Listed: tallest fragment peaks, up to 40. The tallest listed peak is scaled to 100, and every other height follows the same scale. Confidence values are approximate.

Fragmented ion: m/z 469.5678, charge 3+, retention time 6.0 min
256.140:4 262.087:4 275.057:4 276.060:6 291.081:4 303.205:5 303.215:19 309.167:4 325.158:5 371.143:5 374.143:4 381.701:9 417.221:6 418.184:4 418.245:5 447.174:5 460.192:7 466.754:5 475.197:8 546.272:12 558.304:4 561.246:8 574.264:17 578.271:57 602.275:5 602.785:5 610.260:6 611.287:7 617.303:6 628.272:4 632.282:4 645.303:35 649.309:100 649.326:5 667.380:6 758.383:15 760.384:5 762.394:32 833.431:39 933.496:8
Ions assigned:
mz,ion
303.215,y2
325.158,y5²⁺
381.701,y6²⁺
417.221,y7²⁺
418.245,y3
466.754,y8²⁺
475.197,b4
546.272,a5
561.246,y4-NH3
574.264,b5
578.271,y4
611.287,y10²⁺
617.303,a6
628.272,b6-NH3
632.282,y5-NH3
645.303,b6
649.309,y5
758.383,b7
762.394,y6
833.431,y7
Possible peptides:
1) GKEC(cam)VAIAC(cam)DKR [0.99]
Calculated mass: 1405.6806 Da
Residues the ladder does not order: G1-K2, E3-C4, K11-R12

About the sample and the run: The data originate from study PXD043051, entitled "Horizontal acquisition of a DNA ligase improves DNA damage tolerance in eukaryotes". Derived from Adineta vaga. Sample conditions: material: whole animal soluble protein extract. Enzymatic digestion was performed using trypsin. Measured on timsTOF Pro.